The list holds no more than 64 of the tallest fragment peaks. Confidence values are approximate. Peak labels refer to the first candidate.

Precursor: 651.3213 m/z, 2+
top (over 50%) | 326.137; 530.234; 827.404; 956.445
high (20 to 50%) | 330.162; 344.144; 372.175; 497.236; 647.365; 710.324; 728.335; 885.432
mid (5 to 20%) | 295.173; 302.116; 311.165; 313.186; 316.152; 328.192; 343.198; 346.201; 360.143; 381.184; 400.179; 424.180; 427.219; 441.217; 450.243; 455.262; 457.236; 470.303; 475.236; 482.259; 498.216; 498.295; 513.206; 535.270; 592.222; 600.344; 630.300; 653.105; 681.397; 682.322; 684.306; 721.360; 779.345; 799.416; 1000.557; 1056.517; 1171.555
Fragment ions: 346.201 = y_3 | 530.234 = b_5 | 728.335 = b_7 | 827.404 = b_8 | 956.445 = b_9 | 328.192 = y_3-H2O | 457.236 = y_4-H2O | 513.206 = b_5-NH3 | 710.324 = b_7-H2O | 326.137 = internal EVD-H2O | 344.144 = internal EVD | 427.219 = internal PTVE
Top candidate: DSRGNPTVEVDL
Certainty: probable
Calculated mass: 1300.6259 Da | Intensity explained: 48% | Backbone bonds with an ion: 4 of 11 | Measured neutral mass: 1300.628 Da | Order not fixed by the main ion series: D1-N5, P6-T7, V10-L12

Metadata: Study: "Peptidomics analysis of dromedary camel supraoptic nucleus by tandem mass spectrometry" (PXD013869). The biological source of the sample is Camelus dromedarius. Supraoptic nucleus extracted in aqueous 2,5-dihydroxybenzoic acid; extracts pooled by season, fractionated on C18 HPLC (HFBA) every 2 min; selected fractions analysed by nano-LC (PepMap C18, formic acid/acetonitrile) MS/MS on Bruker Impact HD with CaptiveSpray. Sample details: run type: fraction series; material: supraoptic nucleus; setting: winter; extract: aqueous 2,5-dihydroxybenzoic acid extract, C18 HPLC fraction. Protease treatment was omitted before the peptides were measured. Spectra from impact HD.